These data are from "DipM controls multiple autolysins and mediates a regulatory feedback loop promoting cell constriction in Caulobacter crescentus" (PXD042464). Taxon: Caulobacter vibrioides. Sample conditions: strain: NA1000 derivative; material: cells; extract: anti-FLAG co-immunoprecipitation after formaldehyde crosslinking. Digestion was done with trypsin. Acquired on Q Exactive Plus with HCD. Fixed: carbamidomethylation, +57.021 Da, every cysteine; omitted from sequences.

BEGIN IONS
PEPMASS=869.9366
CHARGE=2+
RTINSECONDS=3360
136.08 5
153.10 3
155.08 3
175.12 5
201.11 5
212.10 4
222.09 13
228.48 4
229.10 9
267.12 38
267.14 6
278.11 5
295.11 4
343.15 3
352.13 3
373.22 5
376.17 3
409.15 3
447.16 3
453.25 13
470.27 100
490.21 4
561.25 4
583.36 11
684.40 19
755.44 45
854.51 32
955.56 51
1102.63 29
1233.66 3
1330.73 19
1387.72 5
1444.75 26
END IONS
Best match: MYGGPMFTVATLPPTR
Reliability: 0.99
Modified residues: none | Mass error: +0.2 ppm | Intensity explained: 91% | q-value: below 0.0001 | From protein: Zinc dependent phospholipase C/S1-P1 nuclease-family protein (CCNA_01183, A0A0H3C6P5) | Position in protein: 94-109 | Measured neutral mass: 1737.859 Da
What each peak is: 136.08 = imm(Y), 155.08 = int(GP), 175.12 = y(1), 201.11 = int(PM-CO), 212.10 = int(GGP), 229.10 = int(PM), 267.12 = a(2), 278.11 = int(YGG), 295.11 = b(2), 352.13 = b(3), 373.22 = y(3), 376.17 = int(PMF), 409.15 = b(4), 453.25 = y(4)-NH3, 470.27 = y(4), 583.36 = y(5), 684.40 = y(6), 755.44 = y(7), 854.51 = y(8), 955.56 = y(9), 1102.63 = y(10), 1233.66 = y(11), 1330.73 = y(12), 1444.75 = y(14)